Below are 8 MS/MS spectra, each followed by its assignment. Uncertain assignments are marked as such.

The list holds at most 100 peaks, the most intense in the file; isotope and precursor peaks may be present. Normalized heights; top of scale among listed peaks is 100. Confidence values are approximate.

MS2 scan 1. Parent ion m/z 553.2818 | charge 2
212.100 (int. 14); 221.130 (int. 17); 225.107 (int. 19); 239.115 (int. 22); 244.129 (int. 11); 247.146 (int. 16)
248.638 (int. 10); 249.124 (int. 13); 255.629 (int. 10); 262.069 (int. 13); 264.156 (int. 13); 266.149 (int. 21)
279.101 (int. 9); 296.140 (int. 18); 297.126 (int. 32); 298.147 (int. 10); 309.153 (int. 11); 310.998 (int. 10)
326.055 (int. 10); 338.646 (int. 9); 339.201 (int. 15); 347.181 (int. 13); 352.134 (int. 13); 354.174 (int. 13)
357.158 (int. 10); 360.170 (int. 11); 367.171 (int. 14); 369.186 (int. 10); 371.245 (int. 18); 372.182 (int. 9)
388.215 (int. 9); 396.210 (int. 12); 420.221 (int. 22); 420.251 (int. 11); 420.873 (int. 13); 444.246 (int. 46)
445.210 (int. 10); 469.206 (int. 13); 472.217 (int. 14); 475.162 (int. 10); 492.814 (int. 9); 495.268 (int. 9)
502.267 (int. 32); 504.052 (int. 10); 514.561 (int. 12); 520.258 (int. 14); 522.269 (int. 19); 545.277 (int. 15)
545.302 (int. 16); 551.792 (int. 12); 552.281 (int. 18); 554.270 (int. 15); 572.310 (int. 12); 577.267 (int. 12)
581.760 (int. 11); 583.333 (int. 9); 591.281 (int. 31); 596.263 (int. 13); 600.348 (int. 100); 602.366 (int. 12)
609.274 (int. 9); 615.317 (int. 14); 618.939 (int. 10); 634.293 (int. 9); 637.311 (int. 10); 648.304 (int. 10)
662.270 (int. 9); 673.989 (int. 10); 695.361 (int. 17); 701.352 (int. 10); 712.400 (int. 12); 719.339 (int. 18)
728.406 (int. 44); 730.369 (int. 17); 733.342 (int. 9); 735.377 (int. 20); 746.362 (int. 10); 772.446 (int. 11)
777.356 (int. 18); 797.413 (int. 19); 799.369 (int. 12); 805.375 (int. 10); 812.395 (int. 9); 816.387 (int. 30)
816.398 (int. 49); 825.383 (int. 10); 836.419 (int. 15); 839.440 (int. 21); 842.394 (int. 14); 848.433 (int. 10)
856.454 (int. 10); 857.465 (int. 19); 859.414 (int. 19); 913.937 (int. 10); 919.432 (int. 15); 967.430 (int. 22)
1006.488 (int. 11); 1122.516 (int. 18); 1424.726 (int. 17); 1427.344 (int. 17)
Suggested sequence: VFENATPAEK, 90%
Modified residues: none
Observed mass: 1104.549 Da
Order taken from the database: N4-A5, P7-K10
Peaks accounted for: {"444.246": "y4", "545.302": "y5", "730.369": "y7", "859.414": "y8", "1006.488": "y9", "247.146": "b2", "842.394": "y8-NH3", "472.217": "b4-H2O", "812.395": "b8-H2O"}

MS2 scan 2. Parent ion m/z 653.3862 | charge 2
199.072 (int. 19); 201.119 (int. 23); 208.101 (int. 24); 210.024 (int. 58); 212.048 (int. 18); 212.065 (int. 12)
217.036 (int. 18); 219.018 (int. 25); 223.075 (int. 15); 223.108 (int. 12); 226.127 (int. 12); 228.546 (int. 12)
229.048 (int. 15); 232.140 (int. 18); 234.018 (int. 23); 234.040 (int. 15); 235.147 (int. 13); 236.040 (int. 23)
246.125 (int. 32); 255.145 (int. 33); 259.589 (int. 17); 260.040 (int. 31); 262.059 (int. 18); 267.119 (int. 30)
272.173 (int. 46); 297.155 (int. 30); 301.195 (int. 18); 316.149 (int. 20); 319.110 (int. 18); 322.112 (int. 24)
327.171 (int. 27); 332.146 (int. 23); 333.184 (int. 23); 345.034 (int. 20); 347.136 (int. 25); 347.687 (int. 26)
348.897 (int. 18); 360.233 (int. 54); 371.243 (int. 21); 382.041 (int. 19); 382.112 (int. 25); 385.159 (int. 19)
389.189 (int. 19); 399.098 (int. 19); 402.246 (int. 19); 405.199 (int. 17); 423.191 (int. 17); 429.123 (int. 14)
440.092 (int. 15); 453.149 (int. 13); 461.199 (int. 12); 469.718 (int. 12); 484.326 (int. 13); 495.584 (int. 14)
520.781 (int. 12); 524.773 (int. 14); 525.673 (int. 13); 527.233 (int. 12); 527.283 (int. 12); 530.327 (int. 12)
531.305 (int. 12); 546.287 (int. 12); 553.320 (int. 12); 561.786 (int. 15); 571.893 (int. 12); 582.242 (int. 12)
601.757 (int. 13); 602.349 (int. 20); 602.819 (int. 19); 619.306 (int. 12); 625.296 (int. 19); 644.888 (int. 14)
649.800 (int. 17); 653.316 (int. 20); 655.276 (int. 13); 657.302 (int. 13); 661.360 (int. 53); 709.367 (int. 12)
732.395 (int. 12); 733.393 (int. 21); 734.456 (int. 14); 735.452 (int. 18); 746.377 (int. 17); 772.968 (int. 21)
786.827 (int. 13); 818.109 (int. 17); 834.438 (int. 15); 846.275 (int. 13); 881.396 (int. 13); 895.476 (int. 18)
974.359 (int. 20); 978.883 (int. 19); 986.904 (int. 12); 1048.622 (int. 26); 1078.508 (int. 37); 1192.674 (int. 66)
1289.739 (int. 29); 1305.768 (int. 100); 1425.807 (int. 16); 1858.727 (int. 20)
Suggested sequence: ISGSNLHLLVPR, 90%
Modified residues: none
Observed mass: 1304.758 Da
Order taken from the database: S4-L6, P11-R12
Peaks accounted for: {"272.173": "y2", "371.243": "y3", "484.326": "y4", "734.456": "y6", "1048.622": "y9", "553.320": "y10++", "1192.674": "y11", "709.367": "b7", "255.145": "y2-NH3", "327.171": "b4-H2O", "1305.768": "precursor"}

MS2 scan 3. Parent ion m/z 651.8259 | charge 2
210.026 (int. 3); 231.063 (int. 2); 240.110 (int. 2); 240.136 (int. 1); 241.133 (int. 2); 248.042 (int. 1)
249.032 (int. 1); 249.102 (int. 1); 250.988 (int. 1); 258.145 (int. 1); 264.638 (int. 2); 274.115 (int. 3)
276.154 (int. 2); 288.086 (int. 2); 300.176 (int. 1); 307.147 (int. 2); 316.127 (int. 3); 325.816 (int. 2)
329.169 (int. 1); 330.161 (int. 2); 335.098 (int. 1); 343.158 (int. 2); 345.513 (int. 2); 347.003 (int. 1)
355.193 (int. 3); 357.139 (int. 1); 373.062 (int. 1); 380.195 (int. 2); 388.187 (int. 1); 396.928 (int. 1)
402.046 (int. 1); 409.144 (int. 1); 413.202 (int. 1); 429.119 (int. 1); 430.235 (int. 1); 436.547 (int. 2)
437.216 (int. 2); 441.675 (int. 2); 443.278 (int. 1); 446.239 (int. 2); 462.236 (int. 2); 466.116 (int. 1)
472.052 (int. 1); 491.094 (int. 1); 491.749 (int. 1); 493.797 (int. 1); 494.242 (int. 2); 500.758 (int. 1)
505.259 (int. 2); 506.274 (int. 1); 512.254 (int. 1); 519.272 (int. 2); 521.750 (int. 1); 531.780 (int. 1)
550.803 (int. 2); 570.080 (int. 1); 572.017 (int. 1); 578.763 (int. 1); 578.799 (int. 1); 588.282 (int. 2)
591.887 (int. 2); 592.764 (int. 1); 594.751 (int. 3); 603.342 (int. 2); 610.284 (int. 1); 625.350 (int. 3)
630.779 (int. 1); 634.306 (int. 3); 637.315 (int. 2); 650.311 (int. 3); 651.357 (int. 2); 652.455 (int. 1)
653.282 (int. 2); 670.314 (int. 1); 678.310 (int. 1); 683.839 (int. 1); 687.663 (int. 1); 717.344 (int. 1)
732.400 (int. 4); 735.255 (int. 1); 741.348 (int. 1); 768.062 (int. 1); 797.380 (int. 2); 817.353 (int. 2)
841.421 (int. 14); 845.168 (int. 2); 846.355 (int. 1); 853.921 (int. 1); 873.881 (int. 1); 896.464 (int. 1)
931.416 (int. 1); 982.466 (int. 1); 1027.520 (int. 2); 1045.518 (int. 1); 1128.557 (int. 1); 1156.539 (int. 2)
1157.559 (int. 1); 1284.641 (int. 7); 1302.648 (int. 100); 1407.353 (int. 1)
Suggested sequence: GRNPSLTDWEK, 90%
Modified residues: none
Observed mass: 1301.637 Da
Order taken from the database: G1-S5, T7-D8
Peaks accounted for: {"276.154": "y2", "462.236": "y3", "678.310": "y5", "512.254": "b5", "625.350": "b6", "841.421": "b8", "1156.539": "b10", "578.763": "b10++", "258.145": "y2-H2O", "494.242": "b5-H2O", "300.176": "a3", "1302.648": "precursor"}

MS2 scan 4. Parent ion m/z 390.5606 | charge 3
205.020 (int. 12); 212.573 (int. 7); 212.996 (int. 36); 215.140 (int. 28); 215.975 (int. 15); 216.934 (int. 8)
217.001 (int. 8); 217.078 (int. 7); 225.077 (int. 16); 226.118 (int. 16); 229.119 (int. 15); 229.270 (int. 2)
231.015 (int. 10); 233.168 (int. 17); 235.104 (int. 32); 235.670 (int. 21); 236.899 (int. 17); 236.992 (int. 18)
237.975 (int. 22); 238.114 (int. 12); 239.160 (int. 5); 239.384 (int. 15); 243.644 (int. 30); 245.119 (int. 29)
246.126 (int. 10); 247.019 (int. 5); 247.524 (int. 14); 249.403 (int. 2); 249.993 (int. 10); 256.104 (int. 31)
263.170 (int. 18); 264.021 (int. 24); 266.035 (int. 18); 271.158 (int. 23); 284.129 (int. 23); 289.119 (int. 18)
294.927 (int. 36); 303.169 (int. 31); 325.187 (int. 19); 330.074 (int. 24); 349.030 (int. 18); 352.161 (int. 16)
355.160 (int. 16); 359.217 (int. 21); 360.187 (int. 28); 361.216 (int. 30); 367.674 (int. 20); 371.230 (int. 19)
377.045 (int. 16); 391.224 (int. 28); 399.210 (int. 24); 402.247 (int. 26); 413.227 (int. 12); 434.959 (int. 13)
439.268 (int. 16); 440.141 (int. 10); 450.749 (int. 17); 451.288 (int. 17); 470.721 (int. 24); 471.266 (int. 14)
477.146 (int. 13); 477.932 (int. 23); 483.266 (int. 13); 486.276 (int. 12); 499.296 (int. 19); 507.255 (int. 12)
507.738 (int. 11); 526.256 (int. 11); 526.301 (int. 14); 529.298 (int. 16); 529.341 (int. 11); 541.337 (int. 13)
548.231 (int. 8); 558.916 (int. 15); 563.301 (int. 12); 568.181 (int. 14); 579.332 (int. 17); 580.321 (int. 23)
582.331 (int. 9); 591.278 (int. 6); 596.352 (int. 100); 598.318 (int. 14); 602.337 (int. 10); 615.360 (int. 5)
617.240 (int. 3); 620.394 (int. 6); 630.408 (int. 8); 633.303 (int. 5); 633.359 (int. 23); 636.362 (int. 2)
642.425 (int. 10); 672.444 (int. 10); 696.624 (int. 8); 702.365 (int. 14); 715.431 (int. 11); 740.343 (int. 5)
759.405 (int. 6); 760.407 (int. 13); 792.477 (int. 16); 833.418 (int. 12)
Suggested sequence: TIPVYPPVQR, 90%
Modified residues: none
Observed mass: 1168.660 Da
Order taken from the database: T1-I2, P3-V4, V8-R10
Peaks accounted for: {"402.247": "y3", "499.296": "y4", "596.352": "y5", "759.405": "y6", "215.140": "b2", "579.332": "y5-NH3", "526.301": "y9-NH3++"}

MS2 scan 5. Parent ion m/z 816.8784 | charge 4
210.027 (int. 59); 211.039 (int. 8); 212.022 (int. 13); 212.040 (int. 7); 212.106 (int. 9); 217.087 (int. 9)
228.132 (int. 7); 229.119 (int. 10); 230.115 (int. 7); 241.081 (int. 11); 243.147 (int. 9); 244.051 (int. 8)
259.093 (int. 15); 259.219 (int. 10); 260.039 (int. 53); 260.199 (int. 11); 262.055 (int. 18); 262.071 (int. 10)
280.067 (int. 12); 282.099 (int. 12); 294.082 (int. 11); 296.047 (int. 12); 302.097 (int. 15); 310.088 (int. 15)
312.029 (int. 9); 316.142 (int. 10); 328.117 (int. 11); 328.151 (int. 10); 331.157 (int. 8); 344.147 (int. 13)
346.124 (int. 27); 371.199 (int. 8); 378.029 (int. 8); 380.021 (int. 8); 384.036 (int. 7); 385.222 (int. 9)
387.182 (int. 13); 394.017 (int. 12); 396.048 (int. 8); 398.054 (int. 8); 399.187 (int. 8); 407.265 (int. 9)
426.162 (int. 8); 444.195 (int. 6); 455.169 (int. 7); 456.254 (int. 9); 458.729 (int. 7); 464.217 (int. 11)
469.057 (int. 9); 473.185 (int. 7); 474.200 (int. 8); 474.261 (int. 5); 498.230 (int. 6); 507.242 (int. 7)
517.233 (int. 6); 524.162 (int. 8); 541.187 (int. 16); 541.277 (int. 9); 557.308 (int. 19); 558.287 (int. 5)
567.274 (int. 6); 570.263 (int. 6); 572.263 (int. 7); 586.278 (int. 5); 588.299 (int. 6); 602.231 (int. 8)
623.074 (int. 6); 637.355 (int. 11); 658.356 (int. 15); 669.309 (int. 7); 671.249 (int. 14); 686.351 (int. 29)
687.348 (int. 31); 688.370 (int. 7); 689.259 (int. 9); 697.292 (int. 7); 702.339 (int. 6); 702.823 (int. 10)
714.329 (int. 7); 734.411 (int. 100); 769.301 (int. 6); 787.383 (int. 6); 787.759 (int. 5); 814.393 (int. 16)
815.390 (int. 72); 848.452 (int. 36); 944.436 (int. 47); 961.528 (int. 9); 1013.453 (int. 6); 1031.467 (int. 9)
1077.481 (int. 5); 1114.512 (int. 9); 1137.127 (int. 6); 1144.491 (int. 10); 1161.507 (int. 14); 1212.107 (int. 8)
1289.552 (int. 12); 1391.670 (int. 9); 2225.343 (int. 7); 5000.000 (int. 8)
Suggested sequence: RVEATEEESEELDDIQEGEDINPTEFLK, 99%
Modified residues: none
Observed mass: 3263.484 Da
Order taken from the database: R1-E3, L12-Q16, E17-D20, T24-E25, L27-K28
Peaks accounted for: {"260.199": "y2", "407.265": "y3", "637.355": "y5", "734.411": "y6", "848.452": "y7", "961.528": "y8", "1391.670": "y12", "385.222": "b3", "456.254": "b4", "557.308": "b5", "686.351": "b6", "944.436": "b8", "1031.467": "b9", "1289.552": "b11", "687.348": "y12-H2O++", "669.309": "b6-NH3", "399.187": "b7-H2O++", "1013.453": "b9-H2O", "658.356": "a6", "302.097": "int. GED", "328.117": "int. EES-H2O", "328.151": "int. PTE", "344.147": "int. LDD", "346.124": "int. EES"}

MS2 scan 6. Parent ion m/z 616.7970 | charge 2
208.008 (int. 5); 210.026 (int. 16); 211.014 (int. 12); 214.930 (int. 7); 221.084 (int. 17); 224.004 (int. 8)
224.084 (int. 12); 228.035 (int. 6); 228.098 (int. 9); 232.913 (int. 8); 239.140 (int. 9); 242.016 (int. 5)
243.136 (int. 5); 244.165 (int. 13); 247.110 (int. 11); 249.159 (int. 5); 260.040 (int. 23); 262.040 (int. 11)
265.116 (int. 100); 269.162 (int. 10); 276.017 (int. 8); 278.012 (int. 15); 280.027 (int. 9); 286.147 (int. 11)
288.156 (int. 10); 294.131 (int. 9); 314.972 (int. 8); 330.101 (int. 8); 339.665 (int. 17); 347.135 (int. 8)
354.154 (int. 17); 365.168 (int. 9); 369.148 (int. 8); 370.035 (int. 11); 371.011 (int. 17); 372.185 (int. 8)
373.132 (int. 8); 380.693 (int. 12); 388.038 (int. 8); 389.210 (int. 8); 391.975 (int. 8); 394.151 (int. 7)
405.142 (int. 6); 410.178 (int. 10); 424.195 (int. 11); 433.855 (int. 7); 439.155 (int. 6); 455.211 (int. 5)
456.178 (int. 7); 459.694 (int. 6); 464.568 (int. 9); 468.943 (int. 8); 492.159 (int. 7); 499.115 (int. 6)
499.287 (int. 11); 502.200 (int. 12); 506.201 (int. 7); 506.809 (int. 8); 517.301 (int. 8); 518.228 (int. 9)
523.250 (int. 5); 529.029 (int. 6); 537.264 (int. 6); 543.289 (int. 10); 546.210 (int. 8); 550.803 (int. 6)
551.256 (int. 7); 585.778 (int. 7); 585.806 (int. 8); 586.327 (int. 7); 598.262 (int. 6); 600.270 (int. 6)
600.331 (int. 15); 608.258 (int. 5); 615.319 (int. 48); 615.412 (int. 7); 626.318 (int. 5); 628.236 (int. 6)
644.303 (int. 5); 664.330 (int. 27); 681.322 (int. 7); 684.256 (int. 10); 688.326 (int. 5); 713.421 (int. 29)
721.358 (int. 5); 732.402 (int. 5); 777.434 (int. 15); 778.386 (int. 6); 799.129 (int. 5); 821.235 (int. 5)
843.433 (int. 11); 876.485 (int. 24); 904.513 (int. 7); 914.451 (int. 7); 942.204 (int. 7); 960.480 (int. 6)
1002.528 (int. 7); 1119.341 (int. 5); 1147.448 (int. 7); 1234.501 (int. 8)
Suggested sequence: EYYLM(+15.99)EQLK, 90%
Modified residues: oxidation on M5
Observed mass: 1231.579 Da
Order taken from the database: E1-Y3, E6-K9
Peaks accounted for: {"517.301": "y4", "664.330": "y5", "389.210": "y6++", "456.178": "b3", "499.287": "y4-H2O", "600.331": "y5-CH4SO", "713.421": "y6-CH4SO", "380.693": "y6-NH3++", "876.485": "y7-CH4SO", "551.256": "b4-H2O", "265.116": "a2"}

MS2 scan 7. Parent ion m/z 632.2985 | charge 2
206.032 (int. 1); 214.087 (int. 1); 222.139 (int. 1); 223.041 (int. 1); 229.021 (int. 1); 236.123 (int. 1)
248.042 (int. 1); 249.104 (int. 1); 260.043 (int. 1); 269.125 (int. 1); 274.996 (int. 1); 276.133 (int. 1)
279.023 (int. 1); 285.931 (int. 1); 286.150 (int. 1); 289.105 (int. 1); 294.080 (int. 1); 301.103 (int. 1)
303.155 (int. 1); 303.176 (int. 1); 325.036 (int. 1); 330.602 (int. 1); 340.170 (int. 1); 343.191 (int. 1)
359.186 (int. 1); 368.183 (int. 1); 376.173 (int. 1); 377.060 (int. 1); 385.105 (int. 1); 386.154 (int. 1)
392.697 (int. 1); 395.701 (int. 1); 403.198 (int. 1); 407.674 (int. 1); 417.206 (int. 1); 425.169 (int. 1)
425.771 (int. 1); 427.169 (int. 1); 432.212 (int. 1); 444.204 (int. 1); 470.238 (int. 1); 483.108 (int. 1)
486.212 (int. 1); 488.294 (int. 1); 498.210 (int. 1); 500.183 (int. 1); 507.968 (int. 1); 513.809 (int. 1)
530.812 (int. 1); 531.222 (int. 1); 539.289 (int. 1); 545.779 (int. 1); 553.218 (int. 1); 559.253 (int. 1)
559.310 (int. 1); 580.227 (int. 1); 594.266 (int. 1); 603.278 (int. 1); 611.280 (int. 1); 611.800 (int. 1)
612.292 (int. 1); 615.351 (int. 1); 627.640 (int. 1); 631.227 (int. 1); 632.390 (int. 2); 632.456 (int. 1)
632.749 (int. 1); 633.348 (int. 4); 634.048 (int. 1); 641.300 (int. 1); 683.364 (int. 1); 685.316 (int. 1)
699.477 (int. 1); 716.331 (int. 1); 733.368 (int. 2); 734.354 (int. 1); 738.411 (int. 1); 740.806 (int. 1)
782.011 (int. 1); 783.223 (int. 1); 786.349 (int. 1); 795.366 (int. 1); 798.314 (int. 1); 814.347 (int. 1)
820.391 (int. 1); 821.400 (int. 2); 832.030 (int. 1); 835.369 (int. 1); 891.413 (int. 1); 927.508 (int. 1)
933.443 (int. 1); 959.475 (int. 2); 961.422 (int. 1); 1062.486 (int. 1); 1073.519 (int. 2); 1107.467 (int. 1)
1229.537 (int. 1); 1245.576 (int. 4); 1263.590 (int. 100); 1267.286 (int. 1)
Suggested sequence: (+42.01)-MNRSPGEFQR, 60%; anything else, 40%
Observed mass: 1262.582 Da
Peaks accounted for: {"303.176": "y2", "733.368": "y6", "820.391": "y7", "545.779": "y9++", "444.204": "b3", "685.316": "b6", "814.347": "b7", "407.674": "b7++", "961.422": "b8", "286.150": "y2-NH3", "716.331": "y6-NH3", "959.475": "y8-NH3", "1073.519": "y9-NH3", "427.169": "b3-NH3", "1263.590": "precursor"}

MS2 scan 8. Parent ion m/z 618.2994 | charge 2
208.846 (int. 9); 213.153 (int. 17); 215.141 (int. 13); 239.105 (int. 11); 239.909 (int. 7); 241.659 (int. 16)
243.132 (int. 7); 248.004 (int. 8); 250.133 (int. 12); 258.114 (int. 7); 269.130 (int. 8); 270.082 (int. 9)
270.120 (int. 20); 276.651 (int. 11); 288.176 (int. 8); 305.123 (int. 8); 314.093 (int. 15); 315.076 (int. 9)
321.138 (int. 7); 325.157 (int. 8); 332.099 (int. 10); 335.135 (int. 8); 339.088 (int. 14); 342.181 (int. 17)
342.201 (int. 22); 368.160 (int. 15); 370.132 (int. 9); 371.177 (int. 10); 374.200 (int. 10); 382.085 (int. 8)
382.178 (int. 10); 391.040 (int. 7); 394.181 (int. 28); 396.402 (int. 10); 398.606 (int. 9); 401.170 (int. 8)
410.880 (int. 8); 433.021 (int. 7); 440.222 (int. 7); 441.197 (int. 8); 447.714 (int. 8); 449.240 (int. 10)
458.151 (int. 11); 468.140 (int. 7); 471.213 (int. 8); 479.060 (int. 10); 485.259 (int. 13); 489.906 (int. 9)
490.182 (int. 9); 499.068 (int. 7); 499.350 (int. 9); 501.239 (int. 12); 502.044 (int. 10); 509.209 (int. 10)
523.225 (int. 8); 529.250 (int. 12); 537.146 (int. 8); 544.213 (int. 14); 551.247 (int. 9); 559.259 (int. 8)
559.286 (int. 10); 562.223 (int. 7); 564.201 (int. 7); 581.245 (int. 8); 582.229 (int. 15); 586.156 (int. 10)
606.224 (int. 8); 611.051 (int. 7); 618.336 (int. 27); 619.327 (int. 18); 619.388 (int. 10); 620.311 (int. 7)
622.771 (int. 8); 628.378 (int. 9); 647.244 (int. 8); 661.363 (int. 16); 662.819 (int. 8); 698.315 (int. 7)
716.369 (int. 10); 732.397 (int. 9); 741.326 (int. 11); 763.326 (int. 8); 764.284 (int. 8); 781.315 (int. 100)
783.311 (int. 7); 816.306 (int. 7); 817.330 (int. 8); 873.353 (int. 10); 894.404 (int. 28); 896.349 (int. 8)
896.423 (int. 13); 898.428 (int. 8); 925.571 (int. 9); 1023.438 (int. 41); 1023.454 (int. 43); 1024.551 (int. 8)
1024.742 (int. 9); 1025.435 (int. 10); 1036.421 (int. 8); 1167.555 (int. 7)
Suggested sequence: VLELNSGEC(+57.02)SK, 99%
Modified residues: carbamidomethylation on C9
Observed mass: 1234.584 Da
Order taken from the database: V1-L2, N5-G7, C9-K11
Peaks accounted for: {"394.181": "y3", "523.225": "y4", "781.315": "y7", "894.404": "y8", "1023.438": "y9", "342.201": "b3", "562.223": "y5-H2O", "764.284": "y7-NH3"}

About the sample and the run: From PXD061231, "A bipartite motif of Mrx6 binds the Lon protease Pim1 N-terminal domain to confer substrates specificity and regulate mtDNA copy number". organism=Saccharomyces cerevisiae. The sample was digested using trypsin. Acquisition was done on impact II. Peaks come from MaxQuant's processed lists, in which most multiply charged fragments are given as 1+.